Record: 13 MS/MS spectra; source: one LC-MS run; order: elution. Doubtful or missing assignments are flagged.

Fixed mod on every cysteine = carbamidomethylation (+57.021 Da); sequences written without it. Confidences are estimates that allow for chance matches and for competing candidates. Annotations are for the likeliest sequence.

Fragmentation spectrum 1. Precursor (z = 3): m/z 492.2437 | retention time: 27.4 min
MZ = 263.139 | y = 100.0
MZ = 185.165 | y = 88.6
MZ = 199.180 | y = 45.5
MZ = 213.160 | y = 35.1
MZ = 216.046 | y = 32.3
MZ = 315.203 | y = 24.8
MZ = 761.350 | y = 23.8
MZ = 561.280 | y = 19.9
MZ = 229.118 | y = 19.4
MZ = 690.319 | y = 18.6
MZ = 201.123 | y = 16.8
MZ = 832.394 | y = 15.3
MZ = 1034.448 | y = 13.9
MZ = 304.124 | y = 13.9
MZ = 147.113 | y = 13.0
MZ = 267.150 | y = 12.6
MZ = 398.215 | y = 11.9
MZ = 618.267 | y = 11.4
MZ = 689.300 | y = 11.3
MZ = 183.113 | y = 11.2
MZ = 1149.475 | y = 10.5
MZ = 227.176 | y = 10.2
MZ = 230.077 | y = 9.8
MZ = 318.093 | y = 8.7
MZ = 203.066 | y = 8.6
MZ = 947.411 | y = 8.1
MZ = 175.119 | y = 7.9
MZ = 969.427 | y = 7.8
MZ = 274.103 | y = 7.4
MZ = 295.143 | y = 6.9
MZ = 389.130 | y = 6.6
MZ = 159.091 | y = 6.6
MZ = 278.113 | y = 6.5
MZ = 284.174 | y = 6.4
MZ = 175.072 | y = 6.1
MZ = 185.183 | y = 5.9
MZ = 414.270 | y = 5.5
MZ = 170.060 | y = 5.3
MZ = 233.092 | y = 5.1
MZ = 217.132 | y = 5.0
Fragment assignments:
ion	m/z
y1	147.11
y2	284.17
y4	398.22
y5	561.28
y6	690.32
y7	761.35
y8	832.39
y9	947.41
y10	1034.45
y11	1149.48
b2	213.16
y2-NH3	267.15
a2	185.17
int. DS-CO	175.07
int. LD-CO	201.12
int. DS	203.07
int. LD	229.12
int. SDA	274.10
int. YGG	278.11
int. DSD	318.09
int. DSDA	389.13
ID: IVLDSDAAEYGGHK
Posterior probability: 99%
Alternative assignments: none in contention
Calculated monoisotopic mass: 1473.7100 Da; Bond coverage: 11 of 13; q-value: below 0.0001; Residues whose order the peaks leave open: I1-V2

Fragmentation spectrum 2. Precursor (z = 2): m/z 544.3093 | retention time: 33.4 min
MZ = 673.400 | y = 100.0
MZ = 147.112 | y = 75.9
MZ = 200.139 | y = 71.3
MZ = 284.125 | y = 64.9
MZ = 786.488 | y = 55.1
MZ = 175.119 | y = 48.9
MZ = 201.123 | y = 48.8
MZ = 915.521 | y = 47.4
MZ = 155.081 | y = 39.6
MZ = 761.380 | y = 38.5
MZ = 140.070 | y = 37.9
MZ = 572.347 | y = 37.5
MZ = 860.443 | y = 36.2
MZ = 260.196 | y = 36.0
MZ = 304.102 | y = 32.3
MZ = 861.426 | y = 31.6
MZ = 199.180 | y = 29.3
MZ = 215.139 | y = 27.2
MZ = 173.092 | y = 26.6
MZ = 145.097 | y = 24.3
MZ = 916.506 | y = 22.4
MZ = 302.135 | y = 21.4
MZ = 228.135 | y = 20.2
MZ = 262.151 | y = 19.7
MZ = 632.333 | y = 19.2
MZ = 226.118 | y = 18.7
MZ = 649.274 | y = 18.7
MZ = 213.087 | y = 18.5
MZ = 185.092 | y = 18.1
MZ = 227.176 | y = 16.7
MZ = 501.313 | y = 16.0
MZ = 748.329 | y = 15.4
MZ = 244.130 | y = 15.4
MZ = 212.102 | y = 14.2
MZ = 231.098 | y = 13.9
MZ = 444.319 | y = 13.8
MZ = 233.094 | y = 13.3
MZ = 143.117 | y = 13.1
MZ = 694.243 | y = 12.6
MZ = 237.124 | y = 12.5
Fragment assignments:
ion	m/z
y1	175.12
y4	501.31
y5	572.35
y6	673.40
y7	786.49
y8	915.52
b2	173.09
b3	302.14
b2-H2O	155.08
b3-H2O	284.13
a2	145.10
ID: ATEITANVIR
Posterior probability: 99%
Alternative assignments: none in contention
Calculated monoisotopic mass: 1086.6033 Da; Bond coverage: 6 of 9; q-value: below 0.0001; Residues whose order the peaks leave open: A1-T2, N7-I9

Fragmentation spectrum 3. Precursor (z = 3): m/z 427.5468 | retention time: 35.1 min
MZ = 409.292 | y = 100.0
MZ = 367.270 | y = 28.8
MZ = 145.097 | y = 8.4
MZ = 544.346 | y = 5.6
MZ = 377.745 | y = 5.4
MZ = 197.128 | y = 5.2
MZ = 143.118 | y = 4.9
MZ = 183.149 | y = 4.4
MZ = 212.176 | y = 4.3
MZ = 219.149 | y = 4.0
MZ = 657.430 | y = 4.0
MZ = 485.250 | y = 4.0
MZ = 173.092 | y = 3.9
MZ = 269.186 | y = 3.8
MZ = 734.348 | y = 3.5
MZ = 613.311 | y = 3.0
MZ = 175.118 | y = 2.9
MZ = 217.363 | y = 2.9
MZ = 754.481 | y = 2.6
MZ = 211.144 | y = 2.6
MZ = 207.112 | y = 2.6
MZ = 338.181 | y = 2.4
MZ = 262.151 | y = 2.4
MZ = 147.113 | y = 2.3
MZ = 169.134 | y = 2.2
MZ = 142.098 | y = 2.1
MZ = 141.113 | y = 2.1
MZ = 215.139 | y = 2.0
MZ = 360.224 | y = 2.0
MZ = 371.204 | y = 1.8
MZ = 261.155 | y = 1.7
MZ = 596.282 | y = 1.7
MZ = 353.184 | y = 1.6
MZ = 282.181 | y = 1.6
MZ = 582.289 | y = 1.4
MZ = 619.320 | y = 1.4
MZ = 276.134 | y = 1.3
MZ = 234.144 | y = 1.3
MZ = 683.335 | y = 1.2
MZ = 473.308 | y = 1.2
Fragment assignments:
ion	m/z
y1	147.11
y2	234.14
y3	371.20
y5	619.32
y6	734.35
b2	173.09
a2	145.10
ID: TAVFQDFTHSK
Posterior probability: 90%
Alternative assignments: none in contention
Calculated monoisotopic mass: 1279.6197 Da; Bond coverage: 6 of 10; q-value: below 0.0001; Residues whose order the peaks leave open: T1-A2, V3-Q5, F7-T8
Probably co-isolated: VPLAIVNK, charge 2, m/z 427.28; its peaks: b2 197.13, y2 261.16, y3 360.22, y4 473.31, y5 544.35, y6 657.43, y7 754.48

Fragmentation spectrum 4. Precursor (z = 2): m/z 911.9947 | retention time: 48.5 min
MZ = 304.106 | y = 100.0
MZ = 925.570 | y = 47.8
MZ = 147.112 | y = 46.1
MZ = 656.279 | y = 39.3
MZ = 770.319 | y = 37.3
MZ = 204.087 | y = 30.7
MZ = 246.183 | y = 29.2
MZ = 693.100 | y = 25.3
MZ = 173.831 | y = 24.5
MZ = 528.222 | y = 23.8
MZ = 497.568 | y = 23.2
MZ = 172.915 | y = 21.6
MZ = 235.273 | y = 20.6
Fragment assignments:
ion	m/z
y1	147.11
y2	246.18
y8	925.57
b4	528.22
b5	656.28
b6	770.32
ID: FDQHQNKPEILNLVK
Posterior probability: 90%
Alternative assignments: none in contention
Calculated monoisotopic mass: 1821.9737 Da; Bond coverage: 6 of 14; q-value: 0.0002; Residues whose order the peaks leave open: F1-H4, P8-L13

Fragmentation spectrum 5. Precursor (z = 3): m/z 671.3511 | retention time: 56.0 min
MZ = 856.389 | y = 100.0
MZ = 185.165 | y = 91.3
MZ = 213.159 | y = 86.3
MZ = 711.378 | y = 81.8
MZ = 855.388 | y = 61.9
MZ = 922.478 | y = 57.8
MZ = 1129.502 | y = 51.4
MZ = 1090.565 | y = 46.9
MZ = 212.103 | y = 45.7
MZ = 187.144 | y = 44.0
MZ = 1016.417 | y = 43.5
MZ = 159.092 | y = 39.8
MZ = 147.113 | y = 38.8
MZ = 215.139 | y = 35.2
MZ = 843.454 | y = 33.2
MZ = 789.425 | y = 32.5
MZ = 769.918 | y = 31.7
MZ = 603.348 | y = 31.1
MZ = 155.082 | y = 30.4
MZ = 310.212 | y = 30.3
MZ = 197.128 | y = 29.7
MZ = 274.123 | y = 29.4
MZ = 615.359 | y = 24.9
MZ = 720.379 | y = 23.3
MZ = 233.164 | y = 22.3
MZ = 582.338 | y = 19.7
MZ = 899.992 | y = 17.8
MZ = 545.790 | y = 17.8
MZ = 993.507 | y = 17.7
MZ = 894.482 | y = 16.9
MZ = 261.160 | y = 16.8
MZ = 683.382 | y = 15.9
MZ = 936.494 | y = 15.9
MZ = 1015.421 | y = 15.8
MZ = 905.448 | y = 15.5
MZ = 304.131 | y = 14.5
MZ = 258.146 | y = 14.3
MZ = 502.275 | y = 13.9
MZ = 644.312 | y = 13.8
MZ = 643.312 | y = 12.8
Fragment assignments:
ion	m/z
y1	147.11
y5	603.35
y6	789.43
y7	936.49
y8	993.51
y9	1090.57
y9^2	545.79
b6	582.34
b7	711.38
b9	922.48
y2-NH3	258.15
b9-NH3	905.45
a7	683.38
a9	894.48
W immonium	159.09
ID: SARPVAEPNPGFWSQLQK
Posterior probability: 90%
Alternative assignments: none in contention
Calculated monoisotopic mass: 2011.0276 Da; Bond coverage: 8 of 17; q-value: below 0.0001; Residues whose order the peaks leave open: S1-A6, P8-N9, S14-Q17

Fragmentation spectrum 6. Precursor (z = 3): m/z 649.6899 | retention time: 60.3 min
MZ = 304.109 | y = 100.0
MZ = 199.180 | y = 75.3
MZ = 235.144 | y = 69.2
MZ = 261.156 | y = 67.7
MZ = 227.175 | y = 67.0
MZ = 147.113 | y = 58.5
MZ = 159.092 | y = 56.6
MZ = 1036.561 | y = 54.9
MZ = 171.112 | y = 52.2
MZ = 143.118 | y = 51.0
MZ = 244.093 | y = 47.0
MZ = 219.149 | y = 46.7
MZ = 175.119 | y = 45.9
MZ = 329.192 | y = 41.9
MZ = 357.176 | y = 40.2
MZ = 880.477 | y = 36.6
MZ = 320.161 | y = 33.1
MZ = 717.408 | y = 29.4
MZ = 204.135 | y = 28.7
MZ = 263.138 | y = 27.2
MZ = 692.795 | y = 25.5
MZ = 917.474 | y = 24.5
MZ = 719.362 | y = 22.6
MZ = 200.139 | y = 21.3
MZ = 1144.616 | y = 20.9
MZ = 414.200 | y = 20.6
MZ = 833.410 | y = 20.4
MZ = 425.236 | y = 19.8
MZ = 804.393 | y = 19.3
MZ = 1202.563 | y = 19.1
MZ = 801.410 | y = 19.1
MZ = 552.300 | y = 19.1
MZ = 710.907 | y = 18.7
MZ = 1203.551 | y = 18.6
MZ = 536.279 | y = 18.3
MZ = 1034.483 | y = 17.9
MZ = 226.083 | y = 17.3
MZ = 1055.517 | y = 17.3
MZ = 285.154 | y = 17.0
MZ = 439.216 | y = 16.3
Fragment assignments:
ion	m/z
y1	147.11
y2	204.14
y3	261.16
y7	717.41
b2	171.11
b8	917.47
a2	143.12
int. GLN	285.15
int. LNE	357.18
int. GLNE	414.20
ID: IGLNELYNGQKLETIGGK
Posterior probability: 90%
Alternative assignments: none in contention
Calculated monoisotopic mass: 1946.0473 Da; Bond coverage: 6 of 17; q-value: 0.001; Residues whose order the peaks leave open: I1-G2, L3-N8, G9-K11, L12-I15

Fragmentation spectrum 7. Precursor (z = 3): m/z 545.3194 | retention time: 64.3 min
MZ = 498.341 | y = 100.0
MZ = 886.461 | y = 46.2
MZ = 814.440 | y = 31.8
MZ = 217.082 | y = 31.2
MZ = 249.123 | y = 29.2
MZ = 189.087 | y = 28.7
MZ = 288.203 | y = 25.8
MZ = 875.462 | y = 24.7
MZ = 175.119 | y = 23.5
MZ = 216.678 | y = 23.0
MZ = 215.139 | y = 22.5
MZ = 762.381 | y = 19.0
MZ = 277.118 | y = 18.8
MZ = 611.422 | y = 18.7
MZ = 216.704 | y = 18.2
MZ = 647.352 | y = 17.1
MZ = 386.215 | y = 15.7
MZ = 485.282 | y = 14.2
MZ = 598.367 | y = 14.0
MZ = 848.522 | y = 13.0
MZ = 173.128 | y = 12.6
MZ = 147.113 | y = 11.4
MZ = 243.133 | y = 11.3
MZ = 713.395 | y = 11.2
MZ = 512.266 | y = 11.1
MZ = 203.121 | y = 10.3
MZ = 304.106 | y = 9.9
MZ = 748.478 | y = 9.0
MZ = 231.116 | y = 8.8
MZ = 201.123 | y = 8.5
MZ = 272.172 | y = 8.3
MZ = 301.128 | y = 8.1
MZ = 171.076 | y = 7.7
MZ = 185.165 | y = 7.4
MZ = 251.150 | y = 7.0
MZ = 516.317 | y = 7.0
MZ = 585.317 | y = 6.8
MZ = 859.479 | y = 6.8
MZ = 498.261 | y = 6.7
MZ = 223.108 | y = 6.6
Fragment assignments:
ion	m/z
y1	175.12
y2	288.20
y4	498.34
y5	611.42
y6	748.48
b2	201.12
b8	886.46
b9^2	512.27
a2	173.13
ID: SLRDLTAEHLPLLR
Posterior probability: 90%
Alternative assignments: none in contention
Calculated monoisotopic mass: 1632.9311 Da; Bond coverage: 6 of 13; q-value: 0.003; Residues whose order the peaks leave open: S1-L2, R3-E8, P11-L12
Probably co-isolated: SELDMLDIR, charge 2, m/z 546.27; its peaks: b2 217.08, y4 516.32, y5 647.35, y6 762.38, y7 875.46

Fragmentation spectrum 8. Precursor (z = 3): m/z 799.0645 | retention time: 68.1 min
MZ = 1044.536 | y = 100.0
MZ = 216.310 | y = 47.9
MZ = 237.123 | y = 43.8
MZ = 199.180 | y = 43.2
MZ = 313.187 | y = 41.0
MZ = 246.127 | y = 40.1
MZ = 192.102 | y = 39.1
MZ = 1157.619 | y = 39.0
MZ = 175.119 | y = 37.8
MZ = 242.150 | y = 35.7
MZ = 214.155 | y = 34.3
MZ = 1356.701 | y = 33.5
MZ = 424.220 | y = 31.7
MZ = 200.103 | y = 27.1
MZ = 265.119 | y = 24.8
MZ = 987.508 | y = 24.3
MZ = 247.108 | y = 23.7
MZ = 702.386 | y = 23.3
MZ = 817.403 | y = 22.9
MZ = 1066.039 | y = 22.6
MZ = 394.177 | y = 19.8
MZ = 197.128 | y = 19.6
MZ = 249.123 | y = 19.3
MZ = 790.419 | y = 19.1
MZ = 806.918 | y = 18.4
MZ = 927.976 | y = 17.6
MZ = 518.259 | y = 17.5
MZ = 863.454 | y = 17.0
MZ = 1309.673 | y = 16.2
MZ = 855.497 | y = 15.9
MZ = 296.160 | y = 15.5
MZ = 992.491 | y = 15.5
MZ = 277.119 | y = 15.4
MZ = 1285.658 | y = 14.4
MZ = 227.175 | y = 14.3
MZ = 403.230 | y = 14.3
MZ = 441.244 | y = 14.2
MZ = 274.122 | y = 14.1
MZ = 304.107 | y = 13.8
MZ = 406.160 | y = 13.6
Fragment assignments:
ion	m/z
y1	175.12
y11	1356.70
y13^2	806.92
y14^2	863.45
y15^2	927.98
y16^2	992.49
y17^2	1066.04
b2	265.12
y7-NH3^2	441.24
b2-H2O	247.11
b3-H2O	394.18
a2	237.12
int. FEE	406.16
ID: YTFEEIQQETDIPERELVR
Posterior probability: 90%
Alternative assignments: none in contention
Calculated monoisotopic mass: 2394.1703 Da; Bond coverage: 7 of 18; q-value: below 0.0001; Residues whose order the peaks leave open: Y1-T2, E9-V18

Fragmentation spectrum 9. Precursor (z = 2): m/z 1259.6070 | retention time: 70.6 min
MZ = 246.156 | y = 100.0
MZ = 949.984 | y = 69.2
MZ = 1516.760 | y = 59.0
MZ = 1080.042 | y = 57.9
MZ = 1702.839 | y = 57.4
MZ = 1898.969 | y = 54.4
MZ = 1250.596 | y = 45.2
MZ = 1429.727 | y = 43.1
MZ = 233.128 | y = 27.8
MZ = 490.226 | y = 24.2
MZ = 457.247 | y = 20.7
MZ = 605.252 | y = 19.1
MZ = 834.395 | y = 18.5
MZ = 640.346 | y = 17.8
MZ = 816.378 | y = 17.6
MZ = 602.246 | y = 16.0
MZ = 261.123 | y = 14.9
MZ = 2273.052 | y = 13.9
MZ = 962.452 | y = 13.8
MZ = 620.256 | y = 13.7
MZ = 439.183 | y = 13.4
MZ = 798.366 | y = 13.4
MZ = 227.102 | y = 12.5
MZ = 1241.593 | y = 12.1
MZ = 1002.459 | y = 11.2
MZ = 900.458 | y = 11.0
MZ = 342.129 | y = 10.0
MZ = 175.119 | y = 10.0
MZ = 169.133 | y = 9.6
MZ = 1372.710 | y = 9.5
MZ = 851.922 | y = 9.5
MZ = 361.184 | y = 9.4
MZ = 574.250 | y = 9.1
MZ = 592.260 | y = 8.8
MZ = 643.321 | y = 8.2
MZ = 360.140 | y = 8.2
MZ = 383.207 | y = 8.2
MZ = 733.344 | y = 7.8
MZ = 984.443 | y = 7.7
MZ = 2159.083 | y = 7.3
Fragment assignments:
ion	m/z
y1	175.12
y2	246.16
y3	361.18
y4	490.23
y5	605.25
y6	733.34
y7	834.40
y8	962.45
y12	1372.71
y13	1429.73
y14	1516.76
y15	1702.84
y15^2	851.92
y17	1898.97
y17^2	949.98
y19	2159.08
y19^2	1080.04
b3	360.14
b5	620.26
b7	816.38
b8	1002.46
b20	2273.05
b3-H2O	342.13
b4-H2O	439.18
b5-H2O	602.25
b7-H2O	798.37
b8-H2O	984.44
b11-H2O	1241.59
a5	592.26
parent-H2O^2	1250.60
int. EP	227.10
int. PY-CO	233.13
int. PY	261.12
int. PVW	383.21
int. PYPV	457.25
int. PVWSGL	640.35
int. PYPVW	643.32
ID: ETEPYPVWSGLPSLQTKDEDAR
Posterior probability: 99%
Alternative assignments: none in contention
Calculated monoisotopic mass: 2517.2023 Da; Bond coverage: 14 of 21; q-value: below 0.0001; Residues whose order the peaks leave open: E1-E3, P4-Y5, P6-V7, L11-L14

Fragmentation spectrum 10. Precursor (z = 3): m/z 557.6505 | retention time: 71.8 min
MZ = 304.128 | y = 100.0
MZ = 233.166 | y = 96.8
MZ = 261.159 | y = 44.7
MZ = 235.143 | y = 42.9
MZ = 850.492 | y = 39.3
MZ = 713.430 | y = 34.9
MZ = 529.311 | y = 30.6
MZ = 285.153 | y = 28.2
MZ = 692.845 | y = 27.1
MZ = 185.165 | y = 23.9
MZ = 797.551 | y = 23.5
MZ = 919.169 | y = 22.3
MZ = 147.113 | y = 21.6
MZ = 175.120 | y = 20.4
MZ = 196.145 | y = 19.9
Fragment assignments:
ion	m/z
y1	175.12
y5	529.31
y7	713.43
y8	850.49
b2	261.16
a2	233.17
ID: FLYVGGALHALPSGIR
Posterior probability: 90%
Alternative assignments: none in contention
Calculated monoisotopic mass: 1669.9304 Da; Bond coverage: 5 of 15; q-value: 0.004; Residues whose order the peaks leave open: F1-L2, Y3-L8, A10-L11, P12-I15

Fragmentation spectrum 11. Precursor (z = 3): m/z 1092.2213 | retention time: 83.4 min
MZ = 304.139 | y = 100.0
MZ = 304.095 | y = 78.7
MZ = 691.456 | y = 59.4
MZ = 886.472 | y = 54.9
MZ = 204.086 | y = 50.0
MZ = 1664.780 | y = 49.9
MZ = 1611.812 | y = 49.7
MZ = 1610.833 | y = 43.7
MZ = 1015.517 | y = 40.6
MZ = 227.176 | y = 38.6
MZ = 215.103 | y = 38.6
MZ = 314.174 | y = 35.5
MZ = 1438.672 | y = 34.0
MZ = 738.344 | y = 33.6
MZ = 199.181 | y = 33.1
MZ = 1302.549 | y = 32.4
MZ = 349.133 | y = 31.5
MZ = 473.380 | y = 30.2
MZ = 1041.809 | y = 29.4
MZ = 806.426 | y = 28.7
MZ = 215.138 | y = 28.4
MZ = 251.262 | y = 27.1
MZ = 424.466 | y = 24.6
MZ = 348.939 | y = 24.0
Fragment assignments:
ion	m/z
y8	886.47
y9	1015.52
y15	1610.83
b2	215.10
b3	314.17
b6	738.34
ID: DVVFNYLHATAFQGTPLAQSVEGPSENVRK
Posterior probability: 60%
Alternative assignments: none in contention

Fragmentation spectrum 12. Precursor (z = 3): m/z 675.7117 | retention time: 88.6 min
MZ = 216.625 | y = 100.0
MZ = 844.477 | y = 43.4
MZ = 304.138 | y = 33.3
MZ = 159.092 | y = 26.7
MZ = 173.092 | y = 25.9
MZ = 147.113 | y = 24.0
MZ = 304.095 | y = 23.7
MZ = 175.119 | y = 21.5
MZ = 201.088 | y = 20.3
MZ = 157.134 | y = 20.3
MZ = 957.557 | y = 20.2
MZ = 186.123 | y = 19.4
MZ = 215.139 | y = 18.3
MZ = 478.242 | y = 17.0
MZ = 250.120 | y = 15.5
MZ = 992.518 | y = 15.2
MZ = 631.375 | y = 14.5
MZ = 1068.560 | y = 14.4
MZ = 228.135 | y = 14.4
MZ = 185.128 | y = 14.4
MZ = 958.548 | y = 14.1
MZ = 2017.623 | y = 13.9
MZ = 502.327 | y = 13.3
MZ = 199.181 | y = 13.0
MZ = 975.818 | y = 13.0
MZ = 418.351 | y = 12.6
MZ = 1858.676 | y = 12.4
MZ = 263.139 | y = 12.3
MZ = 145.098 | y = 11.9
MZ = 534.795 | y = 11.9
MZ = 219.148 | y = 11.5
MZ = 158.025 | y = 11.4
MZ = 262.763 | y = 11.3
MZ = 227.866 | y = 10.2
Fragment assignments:
ion	m/z
y1	147.11
y4	502.33
y5	631.38
y7	844.48
y8	957.56
b8^2	478.24
b9	1068.56
b9^2	534.80
ID: KYHNPMIALLNVELELK
Posterior probability: 90%
Alternative assignments: none in contention
Calculated monoisotopic mass: 2024.1129 Da; Bond coverage: 6 of 16; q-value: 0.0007; Residues whose order the peaks leave open: K1-A8, N11-V12, L14-L16

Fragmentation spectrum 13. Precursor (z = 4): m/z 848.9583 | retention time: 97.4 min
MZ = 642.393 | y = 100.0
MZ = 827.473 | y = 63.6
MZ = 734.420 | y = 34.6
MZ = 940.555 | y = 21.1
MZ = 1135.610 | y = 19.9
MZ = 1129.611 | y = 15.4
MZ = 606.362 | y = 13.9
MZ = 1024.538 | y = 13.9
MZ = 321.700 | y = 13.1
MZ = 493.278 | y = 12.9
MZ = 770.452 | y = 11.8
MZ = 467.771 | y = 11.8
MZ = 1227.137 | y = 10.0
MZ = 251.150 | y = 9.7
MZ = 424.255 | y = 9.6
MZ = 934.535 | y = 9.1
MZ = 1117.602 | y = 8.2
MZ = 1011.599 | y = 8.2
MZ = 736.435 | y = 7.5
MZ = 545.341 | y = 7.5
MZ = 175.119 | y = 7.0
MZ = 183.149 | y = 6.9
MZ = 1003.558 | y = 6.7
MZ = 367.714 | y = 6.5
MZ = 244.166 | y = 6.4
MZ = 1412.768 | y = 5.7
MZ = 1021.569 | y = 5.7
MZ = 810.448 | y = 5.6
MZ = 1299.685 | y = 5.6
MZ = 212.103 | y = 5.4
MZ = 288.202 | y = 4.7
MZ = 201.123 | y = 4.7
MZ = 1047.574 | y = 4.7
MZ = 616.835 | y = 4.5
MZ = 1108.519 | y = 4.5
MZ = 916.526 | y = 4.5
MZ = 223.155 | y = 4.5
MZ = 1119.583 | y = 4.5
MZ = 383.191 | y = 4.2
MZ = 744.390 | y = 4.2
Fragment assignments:
ion	m/z
y1	175.12
y2	288.20
y5	545.34
y6	642.39
y6^2	321.70
y7	770.45
y8	827.47
y9	940.56
y10	1011.60
y12	1299.69
y13	1412.77
y20^2	1024.54
y22^2	1129.61
b2	251.15
b4	493.28
b5	606.36
b6	734.42
b6^2	367.71
b7^2	424.26
b8	934.54
b8^2	467.77
b9	1021.57
b10	1135.61
b11^2	616.84
b20^2	1047.57
b23^2	1227.14
y8-NH3	810.45
b8-H2O	916.53
b9-H2O	1003.56
b10-H2O	1117.60
a2	223.16
int. LS	201.12
int. NP	212.10
int. PLGD	383.19
ID: HLLELQLSSNPLGDAGVHVLCQALGQPGTVLR
Posterior probability: 99%
Alternative assignments: none in contention
Calculated monoisotopic mass: 3391.8034 Da; Bond coverage: 20 of 31; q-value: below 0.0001; Residues whose order the peaks leave open: H1-L2, L3-E4, G13-V19, C21-Q22, G28-V30

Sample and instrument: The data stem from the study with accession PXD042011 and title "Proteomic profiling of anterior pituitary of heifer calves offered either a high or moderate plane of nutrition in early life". The material is from Bos taurus. The sample: material: anterior pituitary; time: 21 weeks of age. Digestion was done with trypsin. Instrument = Q Exactive HF; fragmentation = HCD.